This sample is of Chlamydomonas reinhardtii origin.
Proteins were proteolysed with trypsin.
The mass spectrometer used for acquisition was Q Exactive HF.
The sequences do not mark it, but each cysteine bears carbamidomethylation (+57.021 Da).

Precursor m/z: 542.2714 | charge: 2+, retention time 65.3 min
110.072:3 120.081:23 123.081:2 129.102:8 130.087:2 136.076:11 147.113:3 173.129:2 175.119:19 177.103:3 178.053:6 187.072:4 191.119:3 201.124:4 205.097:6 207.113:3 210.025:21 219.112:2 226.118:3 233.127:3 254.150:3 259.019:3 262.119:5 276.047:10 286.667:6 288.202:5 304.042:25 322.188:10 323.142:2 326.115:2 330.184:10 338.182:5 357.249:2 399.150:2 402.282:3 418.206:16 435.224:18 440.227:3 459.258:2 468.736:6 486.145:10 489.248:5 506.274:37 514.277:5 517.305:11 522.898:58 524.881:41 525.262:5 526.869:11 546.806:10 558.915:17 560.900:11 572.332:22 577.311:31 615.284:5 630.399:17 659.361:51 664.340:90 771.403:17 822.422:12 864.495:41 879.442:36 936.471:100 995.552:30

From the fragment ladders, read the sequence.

A neutral mass of 1082.528 Da follows from the precursor at m/z 542.2714 with charge 2+.

We read the y series from the C-terminus, starting from water plus a proton (19.018):
y1 175.119: +156.101 = R
y2 322.188: +147.069 = F
y4 572.332: +250.144 = a gap that could be H + L/I
y5 659.361: +87.029 = S
y6 822.422: +163.061 = Y
y7 879.442: +57.020 = G
y8 936.471: +57.029 = G
What is left from the last y ion to MH+: 147.06 = F

b series (read from the N-terminus; start 1.007, a proton):
b2 205.097: +204.090 = a gap that could be F + G
b3 262.119: +57.022 = G

So far the sequence reads FGGYS(250.144 Da)FR, with masses in place of the unread parts.

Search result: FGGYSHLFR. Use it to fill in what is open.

250.144: HL, 250.143 by calculation
Whole peptide: calculated 1082.530 Da, measured 1082.528.

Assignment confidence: very high
Peak assignments:
mz,ion
110.07,immonium H
120.08,immonium F
136.08,immonium Y
175.12,y1
177.10,a2
205.10,b2
262.12,b3
286.67,y4²⁺
322.19,y2
330.18,y5²⁺
338.18,int SHL
440.23,y7²⁺
468.74,y8²⁺
572.33,y4
659.36,y5
822.42,y6
879.44,y7
936.47,y8